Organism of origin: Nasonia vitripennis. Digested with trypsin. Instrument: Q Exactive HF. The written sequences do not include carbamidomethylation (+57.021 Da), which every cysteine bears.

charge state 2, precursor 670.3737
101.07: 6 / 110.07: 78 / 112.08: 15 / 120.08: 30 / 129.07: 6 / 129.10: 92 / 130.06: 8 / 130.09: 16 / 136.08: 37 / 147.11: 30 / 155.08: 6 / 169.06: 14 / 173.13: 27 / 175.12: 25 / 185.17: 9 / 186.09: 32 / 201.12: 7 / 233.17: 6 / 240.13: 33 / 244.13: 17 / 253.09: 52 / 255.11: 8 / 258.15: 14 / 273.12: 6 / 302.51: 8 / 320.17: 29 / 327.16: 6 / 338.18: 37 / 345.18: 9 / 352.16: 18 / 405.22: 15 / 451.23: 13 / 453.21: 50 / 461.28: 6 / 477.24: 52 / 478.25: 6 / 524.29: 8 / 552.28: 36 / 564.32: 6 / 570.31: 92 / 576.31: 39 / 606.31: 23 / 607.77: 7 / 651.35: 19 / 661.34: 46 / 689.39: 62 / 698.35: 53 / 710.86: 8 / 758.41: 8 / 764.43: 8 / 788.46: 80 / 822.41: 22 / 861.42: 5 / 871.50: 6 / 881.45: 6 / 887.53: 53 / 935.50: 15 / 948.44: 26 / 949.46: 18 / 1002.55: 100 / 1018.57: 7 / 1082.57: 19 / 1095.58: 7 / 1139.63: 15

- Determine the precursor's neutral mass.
  1338.733 Da, which is the difference m/z − 1.00728 multiplied by 2.

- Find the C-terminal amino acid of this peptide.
  R, arginine.

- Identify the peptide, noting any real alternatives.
    SIHDVVLVGGSTR - fairly high, 90%

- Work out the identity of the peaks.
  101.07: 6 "?" / 110.07: 78 "imm H" / 112.08: 15 "?" / 120.08: 30 "?" / 129.07: 6 "?" / 129.10: 92 "?" / 130.06: 8 "?" / 130.09: 16 "?" / 136.08: 37 "?" / 147.11: 30 "?" / 155.08: 6 "?" / 169.06: 14 "?" / 173.13: 27 "a2" / 175.12: 25 "y1" / 185.17: 9 "?" / 186.09: 32 "?" / 201.12: 7 "b2" / 233.17: 6 "?" / 240.13: 33 "?" / 244.13: 17 "?" / 253.09: 52 "internal HD" / 255.11: 8 "?" / 258.15: 14 "?" / 273.12: 6 "?" / 302.51: 8 "?" / 320.17: 29 "b3-H2O" / 327.16: 6 "?" / 338.18: 37 "b3" / 345.18: 9 "?" / 352.16: 18 "internal HDV" / 405.22: 15 "?" / 451.23: 13 "?" / 453.21: 50 "b4" / 461.28: 6 "?" / 477.24: 52 "y5" / 478.25: 6 "?" / 524.29: 8 "?" / 552.28: 36 "b5" / 564.32: 6 "?" / 570.31: 92 "y11++" / 576.31: 39 "y6" / 606.31: 23 "?" / 607.77: 7 "?" / 651.35: 19 "b6" / 661.34: 46 "?" / 689.39: 62 "y7" / 698.35: 53 "?" / 710.86: 8 "?" / 758.41: 8 "?" / 764.43: 8 "b7" / 788.46: 80 "y8" / 822.41: 22 "?" / 861.42: 5 "?" / 871.50: 6 "?" / 881.45: 6 "?" / 887.53: 53 "y9" / 935.50: 15 "?" / 948.44: 26 "?" / 949.46: 18 "?" / 1002.55: 100 "y10" / 1018.57: 7 "?" / 1082.57: 19 "?" / 1095.58: 7 "?" / 1139.63: 15 "y11"

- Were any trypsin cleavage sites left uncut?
  No site was missed.